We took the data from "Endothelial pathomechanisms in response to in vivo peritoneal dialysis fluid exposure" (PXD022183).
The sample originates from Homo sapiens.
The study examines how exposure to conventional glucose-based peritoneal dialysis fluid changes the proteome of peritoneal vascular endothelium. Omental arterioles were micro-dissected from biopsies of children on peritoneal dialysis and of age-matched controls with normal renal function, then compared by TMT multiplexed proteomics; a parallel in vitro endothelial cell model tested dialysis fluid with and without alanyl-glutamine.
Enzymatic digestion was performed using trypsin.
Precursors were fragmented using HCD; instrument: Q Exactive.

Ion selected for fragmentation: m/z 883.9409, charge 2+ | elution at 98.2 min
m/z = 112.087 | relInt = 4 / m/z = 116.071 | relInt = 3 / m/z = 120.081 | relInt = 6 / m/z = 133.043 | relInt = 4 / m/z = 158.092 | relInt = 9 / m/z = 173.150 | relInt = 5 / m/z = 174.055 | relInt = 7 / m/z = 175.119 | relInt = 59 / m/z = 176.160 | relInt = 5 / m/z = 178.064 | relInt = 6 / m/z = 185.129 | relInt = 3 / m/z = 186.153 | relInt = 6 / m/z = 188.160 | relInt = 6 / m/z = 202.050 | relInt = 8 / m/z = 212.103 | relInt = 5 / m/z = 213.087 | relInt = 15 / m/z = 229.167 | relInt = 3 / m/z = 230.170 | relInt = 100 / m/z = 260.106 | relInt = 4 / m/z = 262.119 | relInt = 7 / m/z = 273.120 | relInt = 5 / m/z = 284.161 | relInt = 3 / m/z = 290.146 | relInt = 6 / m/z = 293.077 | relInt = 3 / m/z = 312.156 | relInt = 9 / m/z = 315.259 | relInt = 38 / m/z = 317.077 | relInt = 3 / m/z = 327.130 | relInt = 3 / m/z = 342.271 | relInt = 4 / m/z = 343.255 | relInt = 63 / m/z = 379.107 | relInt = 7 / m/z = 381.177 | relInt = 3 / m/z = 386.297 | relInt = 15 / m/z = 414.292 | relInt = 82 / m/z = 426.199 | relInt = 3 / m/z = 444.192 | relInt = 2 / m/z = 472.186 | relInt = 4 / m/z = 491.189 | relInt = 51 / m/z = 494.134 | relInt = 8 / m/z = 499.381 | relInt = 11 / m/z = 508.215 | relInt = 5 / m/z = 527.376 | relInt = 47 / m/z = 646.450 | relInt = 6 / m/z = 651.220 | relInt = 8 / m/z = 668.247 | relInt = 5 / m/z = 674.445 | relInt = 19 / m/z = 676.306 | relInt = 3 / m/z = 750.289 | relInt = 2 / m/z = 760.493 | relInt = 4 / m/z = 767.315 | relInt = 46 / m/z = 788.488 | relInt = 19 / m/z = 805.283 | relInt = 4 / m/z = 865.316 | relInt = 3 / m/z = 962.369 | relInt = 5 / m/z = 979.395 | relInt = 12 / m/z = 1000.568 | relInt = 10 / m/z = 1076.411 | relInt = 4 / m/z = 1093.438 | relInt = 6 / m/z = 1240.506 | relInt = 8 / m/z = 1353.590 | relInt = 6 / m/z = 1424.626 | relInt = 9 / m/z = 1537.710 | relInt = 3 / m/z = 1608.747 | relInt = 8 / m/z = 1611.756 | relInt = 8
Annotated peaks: y1 +R 175.119, y2 +D 290.146, y3 +W[Dioxidation] 508.215, y4 +C[Carbamidomethyl] 668.247, y5 +V 767.315, y7 +PD 979.395, y8 +N 1093.438, y9 +F 1240.506, y10 +L 1353.590, y11 +A 1424.626, b1 +[TMT6plex]-L 343.255, b2 +A 414.292, b3 +L 527.376, b4 +F 674.445, b5 +N 788.488, b7 +PD 1000.568, y1-NH3 158.092, y2-NH3 273.120, y3-NH3 491.189, y4-NH3 651.220, y5-NH3 750.289, y6-NH3 865.316, y7-NH3 962.369, y8-NH3 1076.411, a1 315.259, a2 386.297, a3 499.381, a4 646.450, a5 760.493, internal AL 185.129, internal NP 212.103, internal PD 213.087, internal VC[Carbamidomethyl] 260.106, internal FN 262.119, internal PDV 312.156, internal NPD 327.130, internal C[Carbamidomethyl]W[Dioxidation] 379.107, internal NPDV 426.199, internal PDVC[Carbamidomethyl] 472.186, internal C[Carbamidomethyl]W[Dioxidation]D 494.134, internal PDVC[Carbamidomethyl]W[Dioxidation]D 805.283, immonium R-NH3 112.087, immonium F 120.081, immonium C(cam) 133.043, whole tag 230.170
Best candidate: [TMT6plex]-LALFNPDVC[Carbamidomethyl]W[Dioxidation]DR [strong]
PTMs: a TMT 6/10/11-plex tag on the N-terminus, carbamidomethylation on C9 and dioxidation on W10
Calculated monoisotopic mass: 1765.8660 Da
Precursor mass error: +0.7 ppm
Explained intensity: 89%
Backbone bonds with an ion: 10 of 11
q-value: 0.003